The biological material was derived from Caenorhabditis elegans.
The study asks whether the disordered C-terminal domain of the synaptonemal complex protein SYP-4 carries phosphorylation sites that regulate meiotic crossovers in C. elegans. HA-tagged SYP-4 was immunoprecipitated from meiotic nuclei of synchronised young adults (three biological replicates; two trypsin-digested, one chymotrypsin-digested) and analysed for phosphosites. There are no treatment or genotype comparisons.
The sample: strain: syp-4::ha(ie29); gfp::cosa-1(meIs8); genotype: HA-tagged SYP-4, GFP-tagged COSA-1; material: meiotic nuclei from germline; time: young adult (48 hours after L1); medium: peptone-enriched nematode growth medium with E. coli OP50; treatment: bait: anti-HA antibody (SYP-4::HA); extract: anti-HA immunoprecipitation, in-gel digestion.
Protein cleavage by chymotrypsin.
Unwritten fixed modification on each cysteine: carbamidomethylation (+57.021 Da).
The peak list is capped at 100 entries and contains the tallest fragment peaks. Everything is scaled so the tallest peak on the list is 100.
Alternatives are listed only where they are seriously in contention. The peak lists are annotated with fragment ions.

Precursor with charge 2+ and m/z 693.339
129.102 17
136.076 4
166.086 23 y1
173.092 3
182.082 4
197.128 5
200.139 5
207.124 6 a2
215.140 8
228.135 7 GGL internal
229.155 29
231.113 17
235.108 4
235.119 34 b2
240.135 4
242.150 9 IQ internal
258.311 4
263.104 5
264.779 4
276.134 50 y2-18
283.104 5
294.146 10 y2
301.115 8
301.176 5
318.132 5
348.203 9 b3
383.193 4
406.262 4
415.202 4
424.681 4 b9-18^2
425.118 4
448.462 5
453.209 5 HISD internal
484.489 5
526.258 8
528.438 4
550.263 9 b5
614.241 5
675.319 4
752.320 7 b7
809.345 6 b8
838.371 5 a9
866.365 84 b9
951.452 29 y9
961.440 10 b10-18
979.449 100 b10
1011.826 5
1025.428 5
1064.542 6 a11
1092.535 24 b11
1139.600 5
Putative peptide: PHISDSDGGLIQF
Confidence in the match: 0.99
Mods: none | Chemical formula: C61H92N16O21 | Calculated monoisotopic mass: 1384.6623 Da | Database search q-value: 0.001 | Source protein: tRNA (cytosine(34)-C(5))-methyltransferase (nsun-2, Q9BL15) | Species: Caenorhabditis elegans